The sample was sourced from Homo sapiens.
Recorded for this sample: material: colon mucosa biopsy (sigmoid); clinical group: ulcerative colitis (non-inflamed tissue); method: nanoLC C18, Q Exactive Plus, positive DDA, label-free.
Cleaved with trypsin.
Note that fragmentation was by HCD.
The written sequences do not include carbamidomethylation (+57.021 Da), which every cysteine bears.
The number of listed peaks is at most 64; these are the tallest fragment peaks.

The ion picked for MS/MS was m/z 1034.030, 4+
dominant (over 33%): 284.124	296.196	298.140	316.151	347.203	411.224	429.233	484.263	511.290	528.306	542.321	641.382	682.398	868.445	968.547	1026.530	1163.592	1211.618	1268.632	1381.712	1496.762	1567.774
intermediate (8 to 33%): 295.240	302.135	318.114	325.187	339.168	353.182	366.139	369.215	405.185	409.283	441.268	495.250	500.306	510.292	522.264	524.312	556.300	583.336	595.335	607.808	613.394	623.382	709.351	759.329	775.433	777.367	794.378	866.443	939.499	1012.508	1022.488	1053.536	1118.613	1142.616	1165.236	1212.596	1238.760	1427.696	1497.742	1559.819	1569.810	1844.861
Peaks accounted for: 347.203 -> y3 | 484.263 -> y4 | 583.336 -> y5 | 682.398 -> y6 | 939.499 -> y9 | 1026.530 -> y10 | 1268.632 -> y12 | 1381.712 -> y13 | 1496.762 -> y14 | 1567.774 -> y15 | 441.268 -> b4 | 528.306 -> b5 | 641.382 -> b6 | 510.292 -> b5-H2O | 623.382 -> b6-H2O | 500.306 -> a5 | 613.394 -> a6 | 284.124 -> int VDS-H2O | 298.140 -> int DSL-H2O | 302.135 -> int VDS | 316.151 -> int DSL | 511.290 -> int PPSTK
Putative peptide: LLVDSLPPSTKPFQEAQSELNQAAADLNQSAGEVVHATR via the M+1 peak (confidence 65%); LLVDSLPPSTKPFQEAQSELN[Deamidated]QAAADLNQSAGEVVHATR (confidence 5%); LLVDSLPPSTKPFQEAQ[Deamidated]SELNQAAADLNQSAGEVVHATR (confidence 5%); LLVDSLPPSTKPFQ[Deamidated]EAQSELNQAAADLNQSAGEVVHATR (confidence 5%)
Source protein: Talin-2 (TLN2, Q9Y4G6)
Protein's organism: Homo sapiens
Observed mass: 4132.091 Da (M+1 peak)